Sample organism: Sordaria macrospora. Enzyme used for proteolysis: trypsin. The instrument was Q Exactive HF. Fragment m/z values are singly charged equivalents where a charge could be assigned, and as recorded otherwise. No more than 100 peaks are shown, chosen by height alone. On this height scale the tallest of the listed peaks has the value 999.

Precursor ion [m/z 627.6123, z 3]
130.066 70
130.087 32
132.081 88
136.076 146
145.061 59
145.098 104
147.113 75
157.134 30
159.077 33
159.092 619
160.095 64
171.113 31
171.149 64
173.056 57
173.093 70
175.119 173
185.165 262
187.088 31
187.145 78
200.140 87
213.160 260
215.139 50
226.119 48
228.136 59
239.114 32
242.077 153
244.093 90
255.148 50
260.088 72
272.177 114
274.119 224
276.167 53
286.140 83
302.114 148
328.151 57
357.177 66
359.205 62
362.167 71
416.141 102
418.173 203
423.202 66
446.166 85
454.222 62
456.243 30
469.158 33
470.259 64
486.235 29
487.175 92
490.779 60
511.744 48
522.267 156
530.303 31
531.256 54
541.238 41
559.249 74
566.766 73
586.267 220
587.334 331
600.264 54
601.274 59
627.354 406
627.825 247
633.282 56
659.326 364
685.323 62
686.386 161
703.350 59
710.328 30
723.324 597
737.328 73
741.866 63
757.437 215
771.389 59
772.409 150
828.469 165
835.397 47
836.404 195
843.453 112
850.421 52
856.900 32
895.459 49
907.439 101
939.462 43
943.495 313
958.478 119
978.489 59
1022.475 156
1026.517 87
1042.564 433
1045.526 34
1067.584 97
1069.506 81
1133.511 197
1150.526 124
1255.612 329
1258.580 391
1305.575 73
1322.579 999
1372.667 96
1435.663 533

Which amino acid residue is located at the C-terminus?
That is arginine (R).

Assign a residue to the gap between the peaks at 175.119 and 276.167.
The separation is 101.048, consistent with threonine (T) at residue mass 101.048.

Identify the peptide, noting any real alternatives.
GSDWLGDQDAIHYM[+15.9949]TR [confident, 99%]

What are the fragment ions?
Imm-Y (136.076); b2+ (145.061); Imm-W (159.092); Imm-W M+1 (160.095); y1+ (175.119); b3-H2O+ (242.077); b3+ (260.088); y2+ (276.167); internal LGD (286.140); y3-CH4SO+ (359.205); y5++ (362.167); internal GDQD (416.141); a4+ (418.173); y3+ (423.202); b4+ (446.166); y7++ (454.222); y8++ (511.744); y4-CH4SO+ (522.267); a5+ (531.256); b5-H2O+ (541.238); b5+ (559.249); y9-H2O++ (566.766); y4+ (586.267); y10++ (633.282); y5-CH4SO+ (659.326); y5+ (723.324); y6-CH4SO+ (772.409); y6+ (836.404); y7-CH4SO+ (843.453); y7+ (907.439); y8-CH4SO+ (958.478); y8+ (1022.475); y9-NH3+ (1133.511); y9+ (1150.526); y11-CH4SO+ (1258.580); y11-NH3+ (1305.575); y11+ (1322.579); y12+ (1435.663)